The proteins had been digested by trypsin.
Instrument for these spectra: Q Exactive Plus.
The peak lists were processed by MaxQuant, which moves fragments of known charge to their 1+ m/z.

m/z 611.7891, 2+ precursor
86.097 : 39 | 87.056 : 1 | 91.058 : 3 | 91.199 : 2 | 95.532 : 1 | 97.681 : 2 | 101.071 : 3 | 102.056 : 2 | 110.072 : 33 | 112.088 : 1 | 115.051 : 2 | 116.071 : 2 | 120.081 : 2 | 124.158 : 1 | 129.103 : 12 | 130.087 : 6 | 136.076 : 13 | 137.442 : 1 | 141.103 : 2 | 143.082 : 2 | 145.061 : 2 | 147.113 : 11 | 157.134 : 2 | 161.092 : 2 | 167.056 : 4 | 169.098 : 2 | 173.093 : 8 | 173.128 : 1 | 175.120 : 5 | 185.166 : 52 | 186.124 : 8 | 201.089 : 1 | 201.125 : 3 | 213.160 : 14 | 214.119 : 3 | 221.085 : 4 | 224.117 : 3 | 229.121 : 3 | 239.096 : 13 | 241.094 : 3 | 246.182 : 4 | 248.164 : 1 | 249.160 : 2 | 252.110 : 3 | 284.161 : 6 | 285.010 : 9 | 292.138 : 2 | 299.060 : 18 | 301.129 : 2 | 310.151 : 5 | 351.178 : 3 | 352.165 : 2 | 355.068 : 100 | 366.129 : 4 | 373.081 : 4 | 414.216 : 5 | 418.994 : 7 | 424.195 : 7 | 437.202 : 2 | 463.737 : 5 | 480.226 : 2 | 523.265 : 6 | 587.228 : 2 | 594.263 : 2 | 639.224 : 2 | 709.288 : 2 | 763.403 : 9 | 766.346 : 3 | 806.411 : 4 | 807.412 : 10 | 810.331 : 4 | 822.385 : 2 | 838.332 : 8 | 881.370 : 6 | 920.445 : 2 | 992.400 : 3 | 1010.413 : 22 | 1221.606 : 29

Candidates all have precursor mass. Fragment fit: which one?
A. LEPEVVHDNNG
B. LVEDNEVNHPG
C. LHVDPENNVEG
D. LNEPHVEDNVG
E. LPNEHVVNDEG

Answer B: LVEDNEVNHPG. How many b and y ions match? 0 for A, 8 for B, 0 for C, 0 for D and 0 for E.

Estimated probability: 0.99
Annotation: 86.097 = imm L/I; 87.056 = imm N; 102.056 = imm E; 110.072 = imm H; 173.093 = y2; 185.166 = a2; 213.160 = b2; 292.138 = y3-H2O; 310.151 = y3; 351.178 = int(VNH); 424.195 = y4; 523.265 = y5; 766.346 = y7; 881.370 = y8; 992.400 = y9-H2O; 1010.413 = y9